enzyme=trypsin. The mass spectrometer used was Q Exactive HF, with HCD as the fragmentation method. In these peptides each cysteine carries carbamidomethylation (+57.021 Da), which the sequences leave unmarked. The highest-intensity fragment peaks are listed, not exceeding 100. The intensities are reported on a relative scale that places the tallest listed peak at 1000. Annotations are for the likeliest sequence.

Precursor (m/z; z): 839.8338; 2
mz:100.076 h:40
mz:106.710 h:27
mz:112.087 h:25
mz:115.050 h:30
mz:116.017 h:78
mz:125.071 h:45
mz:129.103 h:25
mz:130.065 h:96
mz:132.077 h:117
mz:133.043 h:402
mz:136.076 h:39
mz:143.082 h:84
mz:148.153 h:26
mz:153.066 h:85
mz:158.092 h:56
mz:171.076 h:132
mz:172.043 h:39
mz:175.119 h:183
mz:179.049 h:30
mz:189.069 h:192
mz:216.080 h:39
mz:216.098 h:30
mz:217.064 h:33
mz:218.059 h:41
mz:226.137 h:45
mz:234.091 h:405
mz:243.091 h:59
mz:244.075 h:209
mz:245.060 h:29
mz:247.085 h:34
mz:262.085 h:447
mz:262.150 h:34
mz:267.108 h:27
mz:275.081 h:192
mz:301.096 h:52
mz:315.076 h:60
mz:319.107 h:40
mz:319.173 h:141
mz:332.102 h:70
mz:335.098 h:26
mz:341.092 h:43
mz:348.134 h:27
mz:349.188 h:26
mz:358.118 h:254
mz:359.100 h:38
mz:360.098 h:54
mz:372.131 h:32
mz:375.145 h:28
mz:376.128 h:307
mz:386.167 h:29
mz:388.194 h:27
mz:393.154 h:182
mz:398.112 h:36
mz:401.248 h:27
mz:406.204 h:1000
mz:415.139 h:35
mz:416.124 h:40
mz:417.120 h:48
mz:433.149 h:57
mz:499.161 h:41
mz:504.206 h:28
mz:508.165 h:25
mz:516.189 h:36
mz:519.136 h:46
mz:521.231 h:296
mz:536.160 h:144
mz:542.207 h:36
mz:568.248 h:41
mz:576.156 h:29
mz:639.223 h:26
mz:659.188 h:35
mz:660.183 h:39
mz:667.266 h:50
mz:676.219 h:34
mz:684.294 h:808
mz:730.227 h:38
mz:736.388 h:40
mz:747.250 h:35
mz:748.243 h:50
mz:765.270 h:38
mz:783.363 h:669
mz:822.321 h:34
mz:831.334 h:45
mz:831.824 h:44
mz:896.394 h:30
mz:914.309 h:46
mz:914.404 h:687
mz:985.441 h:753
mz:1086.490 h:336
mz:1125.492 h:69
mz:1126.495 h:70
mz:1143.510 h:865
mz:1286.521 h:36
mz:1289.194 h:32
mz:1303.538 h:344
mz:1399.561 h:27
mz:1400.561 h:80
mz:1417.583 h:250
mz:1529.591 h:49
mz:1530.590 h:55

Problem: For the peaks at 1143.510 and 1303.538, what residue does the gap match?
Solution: It works out to 160.028, which fits cysteine (C) with carbamidomethylation (residue mass 160.031).

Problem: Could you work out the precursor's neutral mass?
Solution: With 1.00728 as the proton mass, (m/z − 1.00728) × 2 = 1677.653 Da.

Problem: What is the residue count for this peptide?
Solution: Peptide length = 15 residues.

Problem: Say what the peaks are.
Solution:
mz,ion
175.119,y1 +R
262.150,y2 +S
319.173,y3 +G
406.204,y4 +S
521.231,y5 +D
684.294,y6 +Y
783.363,y7 +V
914.404,y8 +M
985.441,y9 +A
1086.490,y10 +T
1143.510,y11 +G
1303.538,y12 +C
1417.583,y13 +N
262.085,b2 +CT
376.128,b3 +N
536.160,b4 +C
765.270,b7 +GTA
158.092,y1-NH3
388.194,y4-H2O
504.206,y5-NH3
667.266,y6-NH3
896.394,y8-H2O
1125.492,y11-H2O
1286.521,y12-NH3
1399.561,y13-H2O
1400.561,y13-NH3
244.075,b2-H2O
358.118,b3-H2O
359.100,b3-NH3
519.136,b4-NH3
576.156,b5-NH3
676.219,b6-H2O
747.250,b7-H2O
748.243,b7-NH3
133.043,a1
234.091,a2
348.134,a3
508.165,a4
216.098,internal-TN
218.059,internal-CG
247.085,internal-NC-CO
275.081,internal-NC
301.096,internal-CGT-H2O
319.107,internal-CGT
332.102,internal-NCG
433.149,internal-TNCG
112.087,immonium R-NH3
136.076,immonium Y
1126.495,y11-H2O iso1

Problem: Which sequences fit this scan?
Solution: CTNCGTAMVYDSGSR - 99%

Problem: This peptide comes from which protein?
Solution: PGR5-like protein 1A, chloroplastic (PGRL1A, Q8H112, Arabidopsis thaliana), residues 300 to 314; it is shared, with other genes numbering 1.